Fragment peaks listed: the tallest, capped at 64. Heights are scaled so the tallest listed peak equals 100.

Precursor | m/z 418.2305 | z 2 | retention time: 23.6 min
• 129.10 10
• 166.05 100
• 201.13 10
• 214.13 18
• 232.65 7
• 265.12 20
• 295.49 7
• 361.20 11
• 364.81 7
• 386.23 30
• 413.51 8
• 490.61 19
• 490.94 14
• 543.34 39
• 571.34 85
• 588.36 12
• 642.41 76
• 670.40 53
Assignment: GRFPLVM[Oxidation] (very strong)
Modifications: oxidation on M7; Molecular formula: C38H62N10O9S; Calculated monoisotopic mass: 834.4422 Da; Intensity explained: 84%; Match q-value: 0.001; Measured neutral mass: 834.446 Da; Termini: one end was not made by the enzyme; Residues the ladder does not order: G1-R2, P4-L5
Fragment assignments: 166.05 -> y1, 571.34 -> b5, 642.41 -> a6, 670.40 -> b6, 543.34 -> a5, 386.23 -> parent-CH4SO++, 265.12 -> y2, 214.13 -> b2, 361.20 -> b3, 201.13 -> y2-CH4SO

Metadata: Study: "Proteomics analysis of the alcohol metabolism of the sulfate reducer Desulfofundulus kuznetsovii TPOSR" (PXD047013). organism=Desulfofundulus sp. TPOSR. The sample: strain: TPOSR (DSM 110707); genome: GCF_011393055.1; material: cells; treatment: methanol (20 mM) as electron donor; time: mid-exponential phase. Digestion: trypsin. Instrument = Orbitrap Exploris 480; fragmentation = HCD.